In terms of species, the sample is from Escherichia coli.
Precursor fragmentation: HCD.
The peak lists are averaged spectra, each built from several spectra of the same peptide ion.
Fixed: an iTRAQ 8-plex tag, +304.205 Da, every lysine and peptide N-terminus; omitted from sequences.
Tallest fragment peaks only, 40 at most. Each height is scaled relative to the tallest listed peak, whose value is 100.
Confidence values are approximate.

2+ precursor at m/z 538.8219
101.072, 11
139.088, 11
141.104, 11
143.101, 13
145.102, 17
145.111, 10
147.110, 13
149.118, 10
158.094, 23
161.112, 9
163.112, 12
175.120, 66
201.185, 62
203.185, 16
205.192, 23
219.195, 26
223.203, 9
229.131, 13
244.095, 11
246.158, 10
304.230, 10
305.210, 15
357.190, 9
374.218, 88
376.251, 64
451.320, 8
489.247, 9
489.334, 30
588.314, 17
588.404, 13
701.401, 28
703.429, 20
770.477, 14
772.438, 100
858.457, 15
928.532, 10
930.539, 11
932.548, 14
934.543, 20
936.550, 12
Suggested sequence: AIVDQAR
How sure: 99%
Competing matches: n/a
Mods: only the fixed ones
Formula: C39[13C]7H81N14[15N]O14
Calculated monoisotopic mass: 1075.6293 Da
Intensity explained: 48%
Protein: Chaperone SurA (surA, P0ABZ6)
Species: Escherichia coli
What each peak is: [(101.072, "imm Q"), (158.094, "y1-NH3"), (175.120, "y1"), (229.131, "y2-NH3"), (244.095, "internal-DQ"), (246.158, "y2"), (305.210, "intact tag"), (357.190, "y3-NH3"), (374.218, "y3"), (376.251, "b1"), (489.247, "y4"), (489.334, "b2"), (588.314, "y5"), (588.404, "b3"), (701.401, "y6"), (703.429, "b4")]